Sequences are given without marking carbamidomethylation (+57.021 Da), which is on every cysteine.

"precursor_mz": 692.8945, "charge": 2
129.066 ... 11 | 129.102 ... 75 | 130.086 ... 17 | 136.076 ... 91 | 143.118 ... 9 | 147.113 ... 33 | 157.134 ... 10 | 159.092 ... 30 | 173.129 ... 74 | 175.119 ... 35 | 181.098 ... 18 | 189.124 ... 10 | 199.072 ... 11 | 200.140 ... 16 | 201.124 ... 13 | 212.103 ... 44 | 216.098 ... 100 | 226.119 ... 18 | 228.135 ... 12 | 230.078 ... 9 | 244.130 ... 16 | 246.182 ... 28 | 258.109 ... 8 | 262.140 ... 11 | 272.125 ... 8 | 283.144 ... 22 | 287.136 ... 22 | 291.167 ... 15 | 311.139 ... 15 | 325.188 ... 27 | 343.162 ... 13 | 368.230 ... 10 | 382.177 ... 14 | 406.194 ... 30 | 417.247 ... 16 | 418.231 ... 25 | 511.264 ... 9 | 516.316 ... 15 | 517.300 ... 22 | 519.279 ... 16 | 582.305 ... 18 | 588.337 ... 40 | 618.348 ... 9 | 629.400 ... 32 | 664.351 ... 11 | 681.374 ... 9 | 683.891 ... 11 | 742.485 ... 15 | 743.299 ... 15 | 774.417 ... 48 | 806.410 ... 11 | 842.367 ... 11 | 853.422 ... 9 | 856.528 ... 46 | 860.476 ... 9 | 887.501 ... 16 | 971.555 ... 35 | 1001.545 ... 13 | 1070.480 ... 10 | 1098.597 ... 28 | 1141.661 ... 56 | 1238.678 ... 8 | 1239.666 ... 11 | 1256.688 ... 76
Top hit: KN(+0.98)GIDNILVIER
Confidence: 99%
Molecular formula: C60H105N17O20; Error: +1.6 ppm; Explained intensity: 29%
Assigned peaks: 175.119 y1; 417.247 y3; 516.316 y4; 629.400 y5; 742.485 y6; 856.528 y7; 971.555 y8; 1141.661 y10; 1256.688 y11; 244.130 b2; 287.136 y2-NH3; 1238.678 y11-H2O; 1239.666 y11-NH3; 226.119 b2-H2O; 283.144 b3-H2O; 683.891 parent-H2O 2+; 343.162 internal-IDN

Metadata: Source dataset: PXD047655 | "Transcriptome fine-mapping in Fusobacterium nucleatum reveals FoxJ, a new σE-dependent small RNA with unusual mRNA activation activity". The biological material was derived from Fusobacterium nucleatum subsp. nucleatum ATCC 23726. Experimental condition: strain: ATCC 23726; material: cells; genome: NZ_CP028109.1. enzyme=trypsin. Which instrument and fragmentation? Orbitrap Fusion and HCD.